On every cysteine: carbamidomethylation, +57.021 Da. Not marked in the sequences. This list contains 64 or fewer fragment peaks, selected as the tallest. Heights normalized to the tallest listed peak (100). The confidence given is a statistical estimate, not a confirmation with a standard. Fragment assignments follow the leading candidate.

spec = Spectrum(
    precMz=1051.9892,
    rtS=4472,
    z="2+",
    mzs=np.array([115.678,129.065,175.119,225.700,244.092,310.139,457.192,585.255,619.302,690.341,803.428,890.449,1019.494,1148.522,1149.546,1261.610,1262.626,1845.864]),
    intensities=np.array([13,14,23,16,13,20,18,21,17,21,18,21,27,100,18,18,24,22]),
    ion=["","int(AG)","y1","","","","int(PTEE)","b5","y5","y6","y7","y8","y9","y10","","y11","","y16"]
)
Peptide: EQPTEEQIEESLAGNLCR [almost certain]
PTMs: only the fixed ones | Monoisotopic mass: 2101.9586 Da | Protein match: xanthine dehydrogenase (LOC101252457, A0A3Q7IYX7) | Measured neutral mass: 2101.964 Da | Stretches of unproven order: E1-Q2, P3-E5, E6-Q7, G14-C17

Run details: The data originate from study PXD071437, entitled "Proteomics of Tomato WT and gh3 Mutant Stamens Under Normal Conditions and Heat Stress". Sample species: Solanum lycopersicum. Sample conditions: strain: Micro-Tom; material: stamens from 10 mm floral buds. Enzyme used for proteolysis: trypsin. Recorded on Q Exactive.